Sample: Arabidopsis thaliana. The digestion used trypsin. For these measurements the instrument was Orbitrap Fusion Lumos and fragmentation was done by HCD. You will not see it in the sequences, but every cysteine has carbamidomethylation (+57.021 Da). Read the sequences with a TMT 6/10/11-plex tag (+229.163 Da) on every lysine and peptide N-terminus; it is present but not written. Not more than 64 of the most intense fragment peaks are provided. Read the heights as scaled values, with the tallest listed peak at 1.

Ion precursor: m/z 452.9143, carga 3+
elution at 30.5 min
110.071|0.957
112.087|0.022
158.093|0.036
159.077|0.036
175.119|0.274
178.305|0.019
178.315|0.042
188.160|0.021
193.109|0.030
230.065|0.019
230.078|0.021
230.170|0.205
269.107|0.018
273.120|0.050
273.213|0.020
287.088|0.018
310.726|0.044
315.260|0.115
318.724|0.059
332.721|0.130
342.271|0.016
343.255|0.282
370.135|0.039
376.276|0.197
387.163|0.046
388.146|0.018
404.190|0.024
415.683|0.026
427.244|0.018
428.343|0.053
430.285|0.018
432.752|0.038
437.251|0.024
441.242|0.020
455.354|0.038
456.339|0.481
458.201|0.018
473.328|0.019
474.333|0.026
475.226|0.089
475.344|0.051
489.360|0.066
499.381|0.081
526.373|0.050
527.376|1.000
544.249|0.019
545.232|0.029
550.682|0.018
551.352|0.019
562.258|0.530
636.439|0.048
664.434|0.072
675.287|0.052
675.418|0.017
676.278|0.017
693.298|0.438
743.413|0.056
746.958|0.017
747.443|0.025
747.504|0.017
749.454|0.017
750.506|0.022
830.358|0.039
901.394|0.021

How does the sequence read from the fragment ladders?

The 3+ precursor at m/z 452.9143 corresponds to a neutral mass of 1355.721 Da.

y ladder from the C-terminus, baseline water + proton = 19.018:
y1 175.119: +156.101 = R
y3 404.190: +229.071 = maybe D + N; order not shown
y4 475.226: +71.036 = A
y5 562.258: +87.032 = S
y6 693.298: +131.040 = M
y7 830.358: +137.060 = H
y8 901.394: +71.036 = A
Mass difference, last y ion to MH+: 455.33 = a gap consistent with L/I + L/I, after taking off the terminal +229.16

Beginning at a proton (1.007), read the b ions from the N-terminus:
b1 343.255: +342.248 = L/I with the terminal +229.16
b2 456.339: +113.084 = L/I
b3 527.376: +71.037 = A
b4 664.434: +137.058 = H

The steps fix LLAHMSA(229.071 Da)R, where a mass stands for residues that they leave open. L = Leu or Ile.

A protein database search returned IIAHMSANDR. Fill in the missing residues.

Gap 229.071 -> ND (229.070)
Its calculated mass is 1355.718 Da, and the precursor gives 1355.721.

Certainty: high, 99%
Interpreted peaks: 110.07 (imm. H), 112.09 (imm. R-NH3), 158.09 (y1-NH3), 159.08 (int(SA)), 175.12 (y1), 230.08 (int(ND)), 230.17 (intact tag), 269.11 (int(HM)), 273.12 (y2-NH3), 315.26 (a1), 332.72 (b4++), 343.26 (b1), 387.16 (y3-NH3), 388.15 (int(SAND)), 404.19 (y3), 415.68 (y7++), 428.34 (a2), 432.75 (b6-H2O++), 456.34 (b2), 458.20 (y4-NH3), 475.23 (y4), 499.38 (a3), 527.38 (b3), 544.25 (y5-H2O), 545.23 (y5-NH3), 562.26 (y5), 636.44 (a4), 664.43 (b4), 675.29 (y6-H2O), 676.28 (y6-NH3), 693.30 (y6), 830.36 (y7), 901.39 (y8)